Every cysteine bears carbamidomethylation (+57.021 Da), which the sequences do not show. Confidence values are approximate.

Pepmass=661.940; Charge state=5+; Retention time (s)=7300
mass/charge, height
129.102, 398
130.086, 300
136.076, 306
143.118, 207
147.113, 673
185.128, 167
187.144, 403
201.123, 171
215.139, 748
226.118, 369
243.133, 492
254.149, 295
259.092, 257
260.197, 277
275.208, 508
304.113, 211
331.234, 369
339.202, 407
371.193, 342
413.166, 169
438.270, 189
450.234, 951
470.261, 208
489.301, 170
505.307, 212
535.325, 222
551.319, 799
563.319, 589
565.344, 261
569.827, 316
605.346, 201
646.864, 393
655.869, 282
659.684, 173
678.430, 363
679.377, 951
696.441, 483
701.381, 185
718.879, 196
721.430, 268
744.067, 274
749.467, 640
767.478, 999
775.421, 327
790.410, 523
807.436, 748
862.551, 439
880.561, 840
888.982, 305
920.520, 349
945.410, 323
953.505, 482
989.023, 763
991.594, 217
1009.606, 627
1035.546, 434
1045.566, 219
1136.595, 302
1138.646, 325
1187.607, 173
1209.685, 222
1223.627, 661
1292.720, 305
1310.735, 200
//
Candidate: LEQVSSDEGIGTLAENLLEALREHPDVN(+0.98)KK
Conf.: high, 90%
Elemental formula: C141H233N39O52 | Theoretical neutral mass: 3304.6787 Da | Backbone bonds with an ion: 14 of 29 | Residues the ladder does not order: L1-E2, S5-G9, I10-T12, N16-L17, E19-H24, P25-D26, V27-N28
Peak annotations: y1 = 147.113; y2 = 275.208; y4 = 489.301; y6 = 701.381; y12^2 = 718.879; y13^2 = 775.421; y15^2 = 888.982; y16^2 = 953.505; y17^2 = 989.023; y17^3 = 659.684; y18^2 = 1045.566; b2 = 243.133; b3 = 371.193; b4 = 470.261; b9 = 945.410; y1-H2O = 129.102; y1-NH3 = 130.086; a2 = 215.139

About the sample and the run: The protease here was trypsin. Mass spectrometer Orbitrap Exploris 480, fragmentation HCD.